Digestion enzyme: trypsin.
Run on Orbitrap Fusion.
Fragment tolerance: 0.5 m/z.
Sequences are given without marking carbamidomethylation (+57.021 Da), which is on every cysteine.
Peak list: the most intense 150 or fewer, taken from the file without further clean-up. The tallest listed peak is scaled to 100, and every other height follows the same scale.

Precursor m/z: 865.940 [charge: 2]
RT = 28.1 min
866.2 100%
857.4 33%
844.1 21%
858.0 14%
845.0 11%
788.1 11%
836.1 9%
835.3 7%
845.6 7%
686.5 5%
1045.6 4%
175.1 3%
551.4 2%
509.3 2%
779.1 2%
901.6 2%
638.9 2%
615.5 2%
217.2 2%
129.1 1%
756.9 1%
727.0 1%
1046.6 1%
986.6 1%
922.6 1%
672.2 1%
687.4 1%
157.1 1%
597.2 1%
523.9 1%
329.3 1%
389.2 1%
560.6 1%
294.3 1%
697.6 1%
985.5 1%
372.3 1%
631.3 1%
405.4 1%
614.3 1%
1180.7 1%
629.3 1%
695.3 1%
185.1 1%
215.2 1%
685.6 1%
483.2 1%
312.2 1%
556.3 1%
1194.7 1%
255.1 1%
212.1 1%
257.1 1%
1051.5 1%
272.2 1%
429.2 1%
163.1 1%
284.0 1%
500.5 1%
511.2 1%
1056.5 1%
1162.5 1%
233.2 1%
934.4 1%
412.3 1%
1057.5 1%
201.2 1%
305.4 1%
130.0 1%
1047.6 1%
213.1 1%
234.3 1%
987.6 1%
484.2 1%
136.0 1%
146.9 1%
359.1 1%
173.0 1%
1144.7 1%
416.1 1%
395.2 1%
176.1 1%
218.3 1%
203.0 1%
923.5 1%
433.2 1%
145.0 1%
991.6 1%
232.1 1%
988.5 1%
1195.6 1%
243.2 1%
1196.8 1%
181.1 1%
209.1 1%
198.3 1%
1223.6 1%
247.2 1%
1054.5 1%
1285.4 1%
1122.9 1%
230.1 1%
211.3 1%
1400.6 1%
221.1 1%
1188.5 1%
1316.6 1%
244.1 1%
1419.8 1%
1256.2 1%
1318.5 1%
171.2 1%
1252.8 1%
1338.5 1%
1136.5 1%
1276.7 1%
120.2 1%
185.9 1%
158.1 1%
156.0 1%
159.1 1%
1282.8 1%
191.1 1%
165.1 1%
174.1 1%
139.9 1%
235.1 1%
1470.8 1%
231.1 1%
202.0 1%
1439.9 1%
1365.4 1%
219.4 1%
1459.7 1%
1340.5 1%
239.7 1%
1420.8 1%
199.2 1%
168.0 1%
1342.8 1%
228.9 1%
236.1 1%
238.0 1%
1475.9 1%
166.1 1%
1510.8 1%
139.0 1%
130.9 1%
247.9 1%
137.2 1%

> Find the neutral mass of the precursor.
A neutral mass of 1729.865 Da follows from (m/z − 1.00728) × 2.

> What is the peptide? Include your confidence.
1. RHTREETPFFTGPR | 99%

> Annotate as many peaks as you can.
a(1)	129.1
y(1)-H2O	157.1
y(1)	175.1
y(2)-NH3	255.1
y(2)	272.2
b(2)	294.3
y(3)-NH3	312.2
y(3)	329.3
b(4)	551.4
y(13)++	788.1
prec-H2O++	857.4
y(8)	922.6
y(8) M+1	923.5
y(9)	1051.5
y(10)-H2O	1162.5
y(10)	1180.7

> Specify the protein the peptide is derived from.
Coproheme decarboxylase (chdC, A0QW25), residues 207 to 220.